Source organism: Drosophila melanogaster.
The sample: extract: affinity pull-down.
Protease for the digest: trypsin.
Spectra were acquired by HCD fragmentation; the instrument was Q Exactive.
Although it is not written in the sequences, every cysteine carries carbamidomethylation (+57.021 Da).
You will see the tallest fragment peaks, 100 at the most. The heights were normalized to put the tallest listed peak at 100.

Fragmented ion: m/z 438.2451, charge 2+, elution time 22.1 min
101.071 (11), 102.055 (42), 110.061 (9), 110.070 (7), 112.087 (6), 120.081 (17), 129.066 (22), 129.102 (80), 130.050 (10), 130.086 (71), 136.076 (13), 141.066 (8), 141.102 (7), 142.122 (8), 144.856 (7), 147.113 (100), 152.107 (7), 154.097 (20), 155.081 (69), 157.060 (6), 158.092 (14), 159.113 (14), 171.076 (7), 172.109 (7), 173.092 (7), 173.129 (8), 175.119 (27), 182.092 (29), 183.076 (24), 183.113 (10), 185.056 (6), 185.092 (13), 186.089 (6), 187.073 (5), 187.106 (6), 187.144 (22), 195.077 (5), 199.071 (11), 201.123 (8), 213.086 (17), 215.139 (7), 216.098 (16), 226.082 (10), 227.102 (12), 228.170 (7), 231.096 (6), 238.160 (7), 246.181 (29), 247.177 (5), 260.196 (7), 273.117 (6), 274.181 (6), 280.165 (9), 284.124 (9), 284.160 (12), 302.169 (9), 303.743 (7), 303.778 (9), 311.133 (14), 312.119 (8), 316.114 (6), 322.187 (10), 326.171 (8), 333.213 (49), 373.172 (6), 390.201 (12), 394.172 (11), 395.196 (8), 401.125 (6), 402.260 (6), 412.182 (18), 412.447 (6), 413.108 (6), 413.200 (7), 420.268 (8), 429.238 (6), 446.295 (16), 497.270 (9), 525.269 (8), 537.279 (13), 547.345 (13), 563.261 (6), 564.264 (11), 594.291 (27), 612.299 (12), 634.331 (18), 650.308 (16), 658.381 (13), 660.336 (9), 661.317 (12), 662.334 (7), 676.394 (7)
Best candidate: QAETLSVK [high]
Explained intensity: 44% | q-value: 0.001 | Precursor neutral mass: 874.476 Da
Fragment matches: 147.11 = y1 +K, 246.18 = y2 +V, 333.21 = y3 +S, 446.30 = y4 +L, 547.35 = y5 +T, 676.39 = y6 +E, 129.10 = y1-H2O, 130.09 = y1-NH3, 228.17 = y2-H2O, 215.14 = y4-NH3++, 658.38 = y6-H2O, 182.09 = b2-H2O, 183.08 = b2-NH3, 311.13 = b3-H2O, 312.12 = b3-NH3, 412.18 = b4-H2O, 525.27 = b5-H2O, 612.30 = b6-H2O, 101.07 = a1, 172.11 = a2, 429.24 = parent-H2O++, 284.16 = internal TLS-H2O, 302.17 = internal TLS, 102.06 = imm E